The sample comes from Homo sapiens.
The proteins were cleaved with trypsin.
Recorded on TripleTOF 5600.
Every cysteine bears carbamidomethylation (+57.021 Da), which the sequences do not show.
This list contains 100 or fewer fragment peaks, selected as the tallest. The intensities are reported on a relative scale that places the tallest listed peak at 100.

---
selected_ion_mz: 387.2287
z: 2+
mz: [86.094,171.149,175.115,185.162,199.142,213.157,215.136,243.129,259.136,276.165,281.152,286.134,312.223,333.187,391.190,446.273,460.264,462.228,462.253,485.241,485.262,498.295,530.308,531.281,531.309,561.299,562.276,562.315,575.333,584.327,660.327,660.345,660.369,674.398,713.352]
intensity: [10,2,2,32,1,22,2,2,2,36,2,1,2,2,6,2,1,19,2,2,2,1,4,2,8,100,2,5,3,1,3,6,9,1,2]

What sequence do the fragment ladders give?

The precursor has m/z 387.2287 and charge 2+, which gives a neutral mass of 772.443 Da.

y ladder as read from the C-terminus, with water plus a proton (19.018) as the base:
y1 175.115: +156.097 = R
y2 276.165: +101.050 = T
y3 391.190: +115.025 = D
y4 462.228: +71.038 = A
y5 561.299: +99.071 = V
y6 660.369: +99.070 = V
Intact peptide (MH+) less the final y ion: 113.08 = L/I

Take a proton (1.007) as the start and read the b series from the N-terminus:
b2 213.157: +212.150 = a gap (could be L/I + V, in either order)
b3 312.223: +99.066 = V
b? 498.295: +186.072 = a gap (could be W, or A + D, or E + G, in either order)
Gap from the last b ion to MH+ - H2O: 257.14 = a gap (could be E + K, or R + T, in either order)

The matching peptide is LVVADTR; 772.444 Da is its calculated mass. The ladders do not distinguish L from I.

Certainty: near certain, 99%
Ions assigned: 175.115: y(1) | 276.165: y(2) | 391.190: y(3) | 462.228: y(4) | 561.299: y(5) | 281.152: y(5)(2+) | 660.369: y(6) | 213.157: b(2) | 312.223: b(3) | 498.295: b(5) | 259.136: y(2)-NH3 | 185.162: a(2) | 171.149: internal VV-CO | 199.142: internal VV | 86.094: Imm-L/I